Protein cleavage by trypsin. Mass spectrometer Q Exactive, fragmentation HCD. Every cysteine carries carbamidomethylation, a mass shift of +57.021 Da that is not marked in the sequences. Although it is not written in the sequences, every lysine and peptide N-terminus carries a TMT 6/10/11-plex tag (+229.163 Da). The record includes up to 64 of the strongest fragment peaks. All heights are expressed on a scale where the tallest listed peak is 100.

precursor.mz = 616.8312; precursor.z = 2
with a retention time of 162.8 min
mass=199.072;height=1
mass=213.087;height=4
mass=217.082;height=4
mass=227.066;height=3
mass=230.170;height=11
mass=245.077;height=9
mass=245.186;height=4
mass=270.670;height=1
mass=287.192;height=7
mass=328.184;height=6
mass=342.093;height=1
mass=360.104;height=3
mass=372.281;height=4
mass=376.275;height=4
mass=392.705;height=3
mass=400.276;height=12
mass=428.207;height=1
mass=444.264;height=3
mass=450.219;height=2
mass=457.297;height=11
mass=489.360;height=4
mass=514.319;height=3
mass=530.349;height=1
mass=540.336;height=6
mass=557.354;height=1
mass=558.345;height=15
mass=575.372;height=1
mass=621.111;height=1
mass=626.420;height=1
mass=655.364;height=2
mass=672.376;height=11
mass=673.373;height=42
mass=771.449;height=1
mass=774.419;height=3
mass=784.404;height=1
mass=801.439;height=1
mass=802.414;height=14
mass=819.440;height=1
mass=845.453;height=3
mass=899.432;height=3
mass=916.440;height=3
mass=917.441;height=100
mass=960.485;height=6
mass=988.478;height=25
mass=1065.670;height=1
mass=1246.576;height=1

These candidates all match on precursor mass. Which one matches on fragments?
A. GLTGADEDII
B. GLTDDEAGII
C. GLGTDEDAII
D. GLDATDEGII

Final answer: C, GLGTDEDAII. Matched fragment ions of the b and y series: 5 for A, 4 for B, 9 for C and 5 for D.

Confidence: confident
Annotation: 199.072 = internal TD-H2O, 217.082 = internal TD, 227.066 = internal DE-H2O, 230.170 = cleaved tag, 245.077 = internal DE, 245.186 = y2, 287.192 = b1, 342.093 = internal DED-H2O, 360.104 = internal DED, 372.281 = a2, 400.276 = b2, 457.297 = b3, 530.349 = a4, 540.336 = b4-H2O, 558.345 = b4, 655.364 = b5-H2O, 673.373 = b5, 774.419 = a6, 784.404 = b6-H2O, 802.414 = b6, 899.432 = b7-H2O, 917.441 = b7, 960.485 = a8, 988.478 = b8